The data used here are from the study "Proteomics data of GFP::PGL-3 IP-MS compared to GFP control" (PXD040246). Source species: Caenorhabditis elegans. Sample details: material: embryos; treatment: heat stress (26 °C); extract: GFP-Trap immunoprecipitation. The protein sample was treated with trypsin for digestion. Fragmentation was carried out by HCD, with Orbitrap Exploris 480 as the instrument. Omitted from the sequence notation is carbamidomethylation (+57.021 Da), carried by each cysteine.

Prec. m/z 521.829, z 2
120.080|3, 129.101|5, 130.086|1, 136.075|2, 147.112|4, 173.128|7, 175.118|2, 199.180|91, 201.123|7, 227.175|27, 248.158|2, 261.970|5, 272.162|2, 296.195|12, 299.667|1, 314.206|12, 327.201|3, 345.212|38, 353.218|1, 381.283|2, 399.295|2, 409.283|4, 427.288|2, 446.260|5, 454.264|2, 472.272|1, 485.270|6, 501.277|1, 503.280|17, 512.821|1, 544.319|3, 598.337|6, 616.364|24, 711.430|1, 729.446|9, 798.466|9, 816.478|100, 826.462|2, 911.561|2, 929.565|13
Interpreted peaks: 147.112 y1, 248.158 y2, 345.212 y3, 446.260 y4, 503.280 y5, 616.364 y6, 729.446 y7, 816.478 y8, 929.565 y9, 227.175 b2, 314.206 b3, 427.288 b4, 129.101 y1-H2O, 130.086 y1-NH3, 327.201 y3-H2O, 485.270 y5-H2O, 711.430 y7-H2O, 798.466 y8-H2O, 296.195 b3-H2O, 409.283 b4-H2O, 199.180 a2, 399.295 a4, 512.821 p-H2O 2+, 173.128 int(IS-CO), 201.123 int(IS)
Peptide call: IISILGTPTK (99%)
Modified residues: none; Share of listed intensity explained: 92%; Protein match: Condensin complex subunit 1 (dpy-28, Q9U2M1); Species: Caenorhabditis elegans; Residues the ladder does not order: none